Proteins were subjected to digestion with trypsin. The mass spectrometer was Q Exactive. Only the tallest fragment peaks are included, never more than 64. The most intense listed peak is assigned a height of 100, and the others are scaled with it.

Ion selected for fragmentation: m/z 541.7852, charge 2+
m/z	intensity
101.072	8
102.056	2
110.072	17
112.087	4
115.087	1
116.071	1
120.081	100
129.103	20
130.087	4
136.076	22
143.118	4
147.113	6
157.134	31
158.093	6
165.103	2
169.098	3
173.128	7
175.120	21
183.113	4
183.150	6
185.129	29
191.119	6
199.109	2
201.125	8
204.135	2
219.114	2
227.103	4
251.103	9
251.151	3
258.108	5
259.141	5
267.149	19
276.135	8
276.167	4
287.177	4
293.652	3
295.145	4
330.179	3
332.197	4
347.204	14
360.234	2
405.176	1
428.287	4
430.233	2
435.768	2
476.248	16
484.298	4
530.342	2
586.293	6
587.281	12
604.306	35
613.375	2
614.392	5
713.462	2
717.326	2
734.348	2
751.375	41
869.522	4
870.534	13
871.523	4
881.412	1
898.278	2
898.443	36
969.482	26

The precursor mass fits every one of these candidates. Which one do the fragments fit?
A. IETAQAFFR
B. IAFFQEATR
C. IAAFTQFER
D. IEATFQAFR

B

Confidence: confident
Peak identities:
| m/z | ion |
|---|---|
| 101.072 | immonium Q |
| 102.056 | immonium E |
| 112.087 | immonium R-NH3 |
| 120.081 | immonium F |
| 157.134 | a2 |
| 158.093 | y1-NH3 |
| 175.120 | y1 |
| 185.129 | b2 |
| 191.119 | AF-CO internal |
| 219.114 | AF internal |
| 258.108 | QE internal |
| 259.141 | y2-NH3 |
| 267.149 | FF-CO internal |
| 276.135 | FQ internal |
| 276.167 | y2 |
| 293.652 | y5-H2O^2 |
| 295.145 | FF internal |
| 330.179 | y3-NH3 |
| 332.197 | b3 |
| 347.204 | y3 |
| 405.176 | FQE internal |
| 476.248 | y4 |
| 586.293 | y5-H2O |
| 587.281 | y5-NH3 |
| 604.306 | y5 |
| 734.348 | y6-NH3 |
| 751.375 | y6 |
| 881.412 | y7-NH3 |
| 898.443 | y7 |
| 969.482 | y8 |